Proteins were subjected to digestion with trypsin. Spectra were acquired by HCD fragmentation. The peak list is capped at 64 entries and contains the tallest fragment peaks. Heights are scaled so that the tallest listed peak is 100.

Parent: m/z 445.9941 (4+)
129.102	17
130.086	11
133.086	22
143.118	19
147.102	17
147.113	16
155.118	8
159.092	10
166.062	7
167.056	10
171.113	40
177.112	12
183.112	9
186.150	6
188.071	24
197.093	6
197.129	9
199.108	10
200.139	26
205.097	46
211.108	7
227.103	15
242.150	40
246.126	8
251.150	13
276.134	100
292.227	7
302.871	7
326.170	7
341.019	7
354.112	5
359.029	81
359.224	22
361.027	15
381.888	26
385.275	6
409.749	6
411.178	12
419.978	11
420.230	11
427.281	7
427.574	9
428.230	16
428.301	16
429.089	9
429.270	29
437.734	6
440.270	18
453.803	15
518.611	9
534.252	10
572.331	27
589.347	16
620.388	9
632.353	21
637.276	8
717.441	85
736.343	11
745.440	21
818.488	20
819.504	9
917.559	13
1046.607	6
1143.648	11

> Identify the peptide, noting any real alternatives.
{"NLC[+57.0215]IHPEVTPLRFGK": "firm"}

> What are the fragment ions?
- 147.113: y1
- 620.388: y5
- 717.441: y6
- 359.224: y6(2+)
- 818.488: y7
- 409.749: y7(2+)
- 917.559: y8
- 1046.607: y9
- 1143.648: y10
- 572.331: y10(2+)
- 381.888: y10(3+)
- 427.574: y11(3+)
- 518.611: y13(3+)
- 129.102: y1-H2O
- 130.086: y1-NH3
- 632.353: y11-NH3(2+)
- 211.108: b2-NH3
- 200.139: a2
- 326.170: int(PEV)
- 411.178: int(C[+57.0215]IH)

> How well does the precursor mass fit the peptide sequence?
Computed m/z 445.9936, giving +1.1 ppm error.

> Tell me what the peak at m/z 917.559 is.
You are looking at y8 at m/z 917.559, which corresponds to the last 8 residues (VTPLRFGK), charge 1+.

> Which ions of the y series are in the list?
y1, y5, y6, y7, y8, y9, y10, y11 and y13.

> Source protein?
General transcription and DNA repair factor IIH helicase subunit XPD (ERCC2, P18074), residues 114 to 128.